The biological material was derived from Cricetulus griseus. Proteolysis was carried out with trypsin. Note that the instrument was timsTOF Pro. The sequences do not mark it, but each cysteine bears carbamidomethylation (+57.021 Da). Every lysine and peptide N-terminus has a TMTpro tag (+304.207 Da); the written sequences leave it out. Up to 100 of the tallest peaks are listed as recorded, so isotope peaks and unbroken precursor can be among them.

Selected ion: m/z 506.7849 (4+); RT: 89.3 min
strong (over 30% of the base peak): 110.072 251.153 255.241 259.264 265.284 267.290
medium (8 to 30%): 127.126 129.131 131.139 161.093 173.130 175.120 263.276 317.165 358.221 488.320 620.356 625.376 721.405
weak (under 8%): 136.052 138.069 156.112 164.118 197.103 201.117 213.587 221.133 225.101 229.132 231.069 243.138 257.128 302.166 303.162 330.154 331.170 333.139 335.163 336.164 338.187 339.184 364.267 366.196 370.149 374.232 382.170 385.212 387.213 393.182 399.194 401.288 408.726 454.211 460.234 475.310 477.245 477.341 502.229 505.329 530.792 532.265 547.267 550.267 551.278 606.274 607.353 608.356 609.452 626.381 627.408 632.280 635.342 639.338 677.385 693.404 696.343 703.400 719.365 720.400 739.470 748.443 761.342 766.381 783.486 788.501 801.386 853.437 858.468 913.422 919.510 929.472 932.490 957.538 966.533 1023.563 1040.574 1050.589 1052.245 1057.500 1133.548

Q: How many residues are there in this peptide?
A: Residues: 15.

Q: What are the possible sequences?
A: SLDTHVTNNLHSIIR
Probability: 0.99

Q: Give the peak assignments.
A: [(110.072, "imm H"), (127.126, "reporter"), (131.139, "reporter"), (129.131, "reporter"), (721.405, "b4"), (620.356, "b3"), (488.320, "y4"), (175.120, "y1"), (625.376, "y5"), (626.381, "y5 iso1"), (703.400, "b4-H2O"), (401.288, "y3"), (1040.574, "b7-H2O"), (477.341, "a2"), (1050.589, "y9-NH3"), (966.533, "y8"), (858.468, "b5"), (957.538, "b6")]

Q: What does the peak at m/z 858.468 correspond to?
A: The signal at m/z 858.468 corresponds to b5, namely the first 5 residues (SLDTH), charge 1+.

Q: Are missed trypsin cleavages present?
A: No missed cleavages.

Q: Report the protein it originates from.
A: Tubulin tyrosine ligase-like family, member 12 (Ttll12, G3HXU0), residues 437 to 451.

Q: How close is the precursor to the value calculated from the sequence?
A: theoretical_mz=506.7857; error=-1.5 ppm.